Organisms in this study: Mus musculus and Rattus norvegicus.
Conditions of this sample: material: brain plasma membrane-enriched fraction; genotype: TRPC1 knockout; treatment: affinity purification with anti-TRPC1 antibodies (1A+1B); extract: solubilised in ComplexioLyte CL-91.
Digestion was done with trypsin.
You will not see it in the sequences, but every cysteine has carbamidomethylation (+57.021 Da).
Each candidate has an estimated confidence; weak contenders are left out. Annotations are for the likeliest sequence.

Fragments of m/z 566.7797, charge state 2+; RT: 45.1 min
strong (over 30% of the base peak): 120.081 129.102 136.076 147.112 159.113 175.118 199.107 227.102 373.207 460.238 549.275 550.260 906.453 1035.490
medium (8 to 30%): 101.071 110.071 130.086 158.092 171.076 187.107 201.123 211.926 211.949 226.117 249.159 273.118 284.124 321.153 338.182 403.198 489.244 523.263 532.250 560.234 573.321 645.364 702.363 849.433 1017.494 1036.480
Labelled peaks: 147.112 is y1 | 373.207 is y3 | 460.238 is y4 | 573.321 is y5 | 702.363 is y6 | 849.433 is y7 | 906.453 is y8 | 1035.490 is y9 | 227.102 is b2 | 284.124 is b3 | 560.234 is b5 | 129.102 is y1-18 | 130.086 is y1-17 | 1017.494 is y9-18 | 199.107 is a2 | 201.123 is internal IS | 120.081 is immonium F | 1036.480 is y9 isotope
Sequences that fit:
#1 PEGFEISPEK (prob. 99%)
Modifications: none
Precursor mass error: +0.0 ppm
Intensity explained: 54%
Bonds covered: 8 of 9
Precursor neutral mass: 1131.545 Da
Termini: one end was not made by the enzyme
Order taken from the database: P8-E9